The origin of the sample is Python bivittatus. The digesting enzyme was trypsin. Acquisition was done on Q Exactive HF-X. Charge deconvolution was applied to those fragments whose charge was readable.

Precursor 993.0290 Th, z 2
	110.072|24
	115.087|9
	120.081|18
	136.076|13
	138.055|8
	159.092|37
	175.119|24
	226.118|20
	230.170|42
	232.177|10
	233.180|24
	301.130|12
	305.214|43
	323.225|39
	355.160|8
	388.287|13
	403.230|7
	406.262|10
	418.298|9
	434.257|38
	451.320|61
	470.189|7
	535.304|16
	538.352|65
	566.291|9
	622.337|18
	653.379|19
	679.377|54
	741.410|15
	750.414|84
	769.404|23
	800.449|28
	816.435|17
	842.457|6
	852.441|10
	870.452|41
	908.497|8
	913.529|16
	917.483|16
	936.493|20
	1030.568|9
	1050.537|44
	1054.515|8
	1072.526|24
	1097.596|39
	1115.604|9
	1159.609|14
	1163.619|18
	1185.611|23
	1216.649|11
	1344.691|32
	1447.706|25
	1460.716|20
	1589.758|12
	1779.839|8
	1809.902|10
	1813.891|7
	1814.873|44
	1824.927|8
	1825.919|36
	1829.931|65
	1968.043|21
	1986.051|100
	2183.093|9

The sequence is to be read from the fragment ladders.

Precursor m/z 993.0290 at 2+ works out to 1984.043 Da neutral mass.

Here is the y series, read from the C-terminus and starting from water plus a proton (19.018):
y1 451.320: +432.302 = K(+304.21)
y2 538.352: +87.032 = S
y3 653.379: +115.027 = D
y4 800.449: +147.070 = F
y5 913.529: +113.080 = L/I
y(n) 1115.604: +202.075 = a gap that could be A + M, or D + S
y(n) 1216.649: +101.045 = T
From the end of the y ladder to the whole peptide (MH+): 768.40 = an unread stretch

b ions in order from the N-terminus, measured from a proton (1.007):
b1 434.257: +433.250 = E with the terminal +304.21
b2 535.304: +101.047 = T
b3 622.337: +87.033 = S
b4 769.404: +147.067 = F
b5 870.452: +101.048 = T
b(n) 1072.526: +202.074 = a gap that could be A + M, or D + S
b(n) 1185.611: +113.085 = L/I
b(n) 1447.706: +262.095 = a gap that could be D + F, or M + M
End of the b ladder to MH+ - H2O: 519.33 = a gap that could be K(+304.21) + S

What the steps support is (tmtpro)-ETSFT{202.074}LFDSK(tmtpro); they leave the rest open. L is written for L/I.

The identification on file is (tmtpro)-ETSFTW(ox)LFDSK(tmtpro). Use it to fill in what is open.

- W(ox): calculated 202.074, observed 202.074
Total: 1984.044 Da calculated, 1984.043 Da from the precursor.

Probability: 90%
Annotation:
| m/z | ion |
|---|---|
| 120.081 | Imm-F |
| 159.092 | Imm-W |
| 305.214 | whole tag |
| 406.262 | a1 |
| 434.257 | b1 |
| 451.320 | y1 |
| 535.304 | b2 |
| 538.352 | y2 |
| 622.337 | b3 |
| 653.379 | y3 |
| 741.410 | a4 |
| 769.404 | b4 |
| 800.449 | y4 |
| 842.457 | a5 |
| 852.441 | b5-H2O |
| 870.452 | b5 |
| 913.529 | y5 |
| 1054.515 | b6-H2O |
| 1072.526 | b6 |
| 1097.596 | y6-H2O |
| 1115.604 | y6 |
| 1185.611 | b7 |
| 1216.649 | y7 |
| 1447.706 | b9 |